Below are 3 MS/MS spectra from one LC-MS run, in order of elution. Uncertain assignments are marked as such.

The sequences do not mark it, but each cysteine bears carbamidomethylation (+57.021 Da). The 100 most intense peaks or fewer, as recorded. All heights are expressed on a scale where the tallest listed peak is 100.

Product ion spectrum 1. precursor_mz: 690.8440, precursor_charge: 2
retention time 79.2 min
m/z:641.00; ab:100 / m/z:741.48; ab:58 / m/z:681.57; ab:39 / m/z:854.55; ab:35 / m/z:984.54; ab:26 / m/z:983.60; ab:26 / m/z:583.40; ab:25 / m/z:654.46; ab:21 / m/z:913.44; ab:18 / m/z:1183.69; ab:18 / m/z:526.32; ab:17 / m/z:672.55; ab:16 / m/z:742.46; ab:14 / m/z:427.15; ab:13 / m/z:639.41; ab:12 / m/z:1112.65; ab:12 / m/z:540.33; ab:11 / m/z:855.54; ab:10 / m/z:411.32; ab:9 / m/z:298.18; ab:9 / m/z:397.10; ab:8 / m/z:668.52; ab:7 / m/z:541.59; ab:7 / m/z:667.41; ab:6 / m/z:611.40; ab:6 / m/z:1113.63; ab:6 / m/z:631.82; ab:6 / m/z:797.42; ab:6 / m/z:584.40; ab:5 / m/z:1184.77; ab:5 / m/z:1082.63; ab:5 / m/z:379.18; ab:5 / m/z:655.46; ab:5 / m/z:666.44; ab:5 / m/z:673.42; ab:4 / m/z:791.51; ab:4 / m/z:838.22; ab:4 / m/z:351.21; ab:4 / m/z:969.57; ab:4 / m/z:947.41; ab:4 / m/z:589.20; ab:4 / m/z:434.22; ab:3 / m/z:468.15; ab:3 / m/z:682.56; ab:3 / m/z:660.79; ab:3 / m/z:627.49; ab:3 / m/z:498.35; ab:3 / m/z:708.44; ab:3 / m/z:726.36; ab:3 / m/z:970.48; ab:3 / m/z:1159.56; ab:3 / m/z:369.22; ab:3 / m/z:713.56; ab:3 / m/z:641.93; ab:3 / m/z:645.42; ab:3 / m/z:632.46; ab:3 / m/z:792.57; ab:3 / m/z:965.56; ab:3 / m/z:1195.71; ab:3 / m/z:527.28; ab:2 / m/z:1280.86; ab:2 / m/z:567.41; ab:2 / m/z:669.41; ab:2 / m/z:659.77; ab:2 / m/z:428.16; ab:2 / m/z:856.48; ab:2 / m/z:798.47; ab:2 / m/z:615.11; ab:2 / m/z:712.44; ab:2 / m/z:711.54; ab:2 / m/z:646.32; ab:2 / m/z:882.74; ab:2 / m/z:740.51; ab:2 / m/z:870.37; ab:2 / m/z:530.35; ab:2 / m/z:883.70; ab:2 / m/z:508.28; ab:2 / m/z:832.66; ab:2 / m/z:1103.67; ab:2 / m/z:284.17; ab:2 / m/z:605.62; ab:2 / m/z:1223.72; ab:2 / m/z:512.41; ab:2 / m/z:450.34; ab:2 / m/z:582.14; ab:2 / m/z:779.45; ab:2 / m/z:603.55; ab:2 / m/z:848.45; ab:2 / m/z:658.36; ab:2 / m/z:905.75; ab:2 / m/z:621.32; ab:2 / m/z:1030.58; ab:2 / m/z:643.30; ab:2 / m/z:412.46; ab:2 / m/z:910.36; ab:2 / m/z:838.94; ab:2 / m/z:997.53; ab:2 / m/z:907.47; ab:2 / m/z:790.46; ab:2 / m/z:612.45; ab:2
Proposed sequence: unknown

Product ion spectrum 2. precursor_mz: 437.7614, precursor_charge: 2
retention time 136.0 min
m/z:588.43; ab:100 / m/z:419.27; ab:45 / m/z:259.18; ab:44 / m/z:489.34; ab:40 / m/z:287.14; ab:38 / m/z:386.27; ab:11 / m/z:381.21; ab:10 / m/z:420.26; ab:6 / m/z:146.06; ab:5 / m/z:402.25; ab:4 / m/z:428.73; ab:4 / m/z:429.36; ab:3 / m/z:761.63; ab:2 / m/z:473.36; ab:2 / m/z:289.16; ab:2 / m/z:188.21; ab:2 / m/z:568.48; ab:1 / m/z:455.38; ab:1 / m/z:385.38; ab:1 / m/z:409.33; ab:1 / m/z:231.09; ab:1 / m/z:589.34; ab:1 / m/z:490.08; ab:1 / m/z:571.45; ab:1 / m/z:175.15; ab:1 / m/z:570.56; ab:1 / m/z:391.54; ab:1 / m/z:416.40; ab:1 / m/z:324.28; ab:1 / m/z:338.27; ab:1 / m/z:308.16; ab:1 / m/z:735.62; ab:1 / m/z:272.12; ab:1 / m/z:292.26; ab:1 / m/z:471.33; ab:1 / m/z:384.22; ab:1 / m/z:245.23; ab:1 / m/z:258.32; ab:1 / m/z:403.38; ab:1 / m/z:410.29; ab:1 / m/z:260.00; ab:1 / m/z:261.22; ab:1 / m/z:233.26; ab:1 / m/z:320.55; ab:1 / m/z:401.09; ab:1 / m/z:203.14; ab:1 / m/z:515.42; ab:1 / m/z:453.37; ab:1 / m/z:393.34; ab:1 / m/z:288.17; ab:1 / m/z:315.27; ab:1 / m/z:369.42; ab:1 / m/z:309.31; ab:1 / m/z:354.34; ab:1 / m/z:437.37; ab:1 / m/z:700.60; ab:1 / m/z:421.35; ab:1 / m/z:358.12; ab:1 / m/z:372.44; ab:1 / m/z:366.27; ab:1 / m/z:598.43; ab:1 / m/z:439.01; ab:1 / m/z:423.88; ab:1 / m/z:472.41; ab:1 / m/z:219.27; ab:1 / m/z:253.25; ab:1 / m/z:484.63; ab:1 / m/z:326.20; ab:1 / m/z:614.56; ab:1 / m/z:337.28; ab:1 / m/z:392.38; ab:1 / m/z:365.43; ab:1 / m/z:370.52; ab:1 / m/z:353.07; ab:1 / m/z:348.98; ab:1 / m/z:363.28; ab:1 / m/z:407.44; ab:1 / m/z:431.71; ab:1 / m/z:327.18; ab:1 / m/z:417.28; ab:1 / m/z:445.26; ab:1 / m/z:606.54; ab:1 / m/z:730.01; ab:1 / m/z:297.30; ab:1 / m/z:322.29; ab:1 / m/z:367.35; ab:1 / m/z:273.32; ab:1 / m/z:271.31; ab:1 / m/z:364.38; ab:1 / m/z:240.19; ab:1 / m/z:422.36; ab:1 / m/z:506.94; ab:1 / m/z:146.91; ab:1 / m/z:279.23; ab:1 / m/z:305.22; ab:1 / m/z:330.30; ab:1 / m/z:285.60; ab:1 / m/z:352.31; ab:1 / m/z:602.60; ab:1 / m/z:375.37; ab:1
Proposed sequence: unidentified

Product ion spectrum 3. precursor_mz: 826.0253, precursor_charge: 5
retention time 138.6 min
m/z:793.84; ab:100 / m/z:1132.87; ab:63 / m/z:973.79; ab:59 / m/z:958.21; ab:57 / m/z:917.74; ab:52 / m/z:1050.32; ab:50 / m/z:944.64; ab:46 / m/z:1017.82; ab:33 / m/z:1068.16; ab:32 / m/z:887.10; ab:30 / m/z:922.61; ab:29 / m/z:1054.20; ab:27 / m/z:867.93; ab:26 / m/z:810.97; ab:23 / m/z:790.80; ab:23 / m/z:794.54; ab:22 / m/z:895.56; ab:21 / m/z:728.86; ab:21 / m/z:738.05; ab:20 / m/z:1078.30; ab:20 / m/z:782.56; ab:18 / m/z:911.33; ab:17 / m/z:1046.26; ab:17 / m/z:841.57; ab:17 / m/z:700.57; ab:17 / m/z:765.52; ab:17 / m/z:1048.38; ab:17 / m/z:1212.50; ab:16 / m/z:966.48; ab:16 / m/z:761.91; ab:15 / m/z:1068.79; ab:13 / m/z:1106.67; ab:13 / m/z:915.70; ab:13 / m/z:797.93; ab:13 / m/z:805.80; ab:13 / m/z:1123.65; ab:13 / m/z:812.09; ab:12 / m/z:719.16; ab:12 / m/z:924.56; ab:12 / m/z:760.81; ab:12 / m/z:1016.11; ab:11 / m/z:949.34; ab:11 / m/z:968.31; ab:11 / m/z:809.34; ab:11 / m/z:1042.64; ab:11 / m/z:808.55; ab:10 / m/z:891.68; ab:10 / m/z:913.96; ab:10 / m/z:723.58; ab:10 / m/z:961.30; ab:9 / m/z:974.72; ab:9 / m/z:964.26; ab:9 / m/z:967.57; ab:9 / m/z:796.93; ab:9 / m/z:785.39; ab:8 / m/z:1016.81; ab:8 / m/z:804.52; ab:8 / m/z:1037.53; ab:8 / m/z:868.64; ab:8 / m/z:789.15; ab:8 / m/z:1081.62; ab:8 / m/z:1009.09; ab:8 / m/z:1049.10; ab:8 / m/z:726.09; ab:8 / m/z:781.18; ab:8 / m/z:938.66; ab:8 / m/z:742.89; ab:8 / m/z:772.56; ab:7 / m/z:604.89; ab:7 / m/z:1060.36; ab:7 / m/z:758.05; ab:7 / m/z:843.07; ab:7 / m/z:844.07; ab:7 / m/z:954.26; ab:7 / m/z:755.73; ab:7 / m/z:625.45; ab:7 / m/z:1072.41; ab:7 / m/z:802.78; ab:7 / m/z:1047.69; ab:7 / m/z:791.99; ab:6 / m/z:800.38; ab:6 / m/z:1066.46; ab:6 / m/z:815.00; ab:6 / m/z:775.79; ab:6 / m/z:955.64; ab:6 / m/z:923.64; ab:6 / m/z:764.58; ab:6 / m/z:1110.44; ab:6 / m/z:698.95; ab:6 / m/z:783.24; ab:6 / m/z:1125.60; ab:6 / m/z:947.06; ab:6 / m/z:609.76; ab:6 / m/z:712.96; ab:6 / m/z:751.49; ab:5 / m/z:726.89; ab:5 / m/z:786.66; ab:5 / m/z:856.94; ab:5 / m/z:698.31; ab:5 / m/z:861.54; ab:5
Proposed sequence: THLSDLDIANQSTLQPIK[Label:13C(6)15N(2)]DIAASVGISEDALEPYGHYK[Label:13C(6)15N(2)]
Confidence: confident, 99%
Calculated mass: 4125.0877 Da
Cleavages seen: 8 of 37
Fragment annotation:
ion	m/z
y14^2	793.84
b8	895.56
b17^2	924.56
y26^3	944.64
y18^2	958.21
b9	966.48
b9 13C	967.57
y27^3	973.79
b19^2	1050.32
b20^2	1106.67

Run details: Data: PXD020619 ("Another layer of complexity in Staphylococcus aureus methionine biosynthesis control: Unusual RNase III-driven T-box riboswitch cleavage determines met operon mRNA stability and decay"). The sample analysed here came from Staphylococcus aureus subsp. aureus str. Newman. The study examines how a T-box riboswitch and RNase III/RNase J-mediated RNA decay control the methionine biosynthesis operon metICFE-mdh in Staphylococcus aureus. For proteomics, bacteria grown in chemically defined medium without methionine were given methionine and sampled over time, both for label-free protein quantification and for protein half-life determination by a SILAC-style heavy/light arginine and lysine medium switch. The protein sample was treated with trypsin for digestion. The experiment used CID for fragmentation. Fragments were measured at unit resolution, so match them within 0.5 m/z.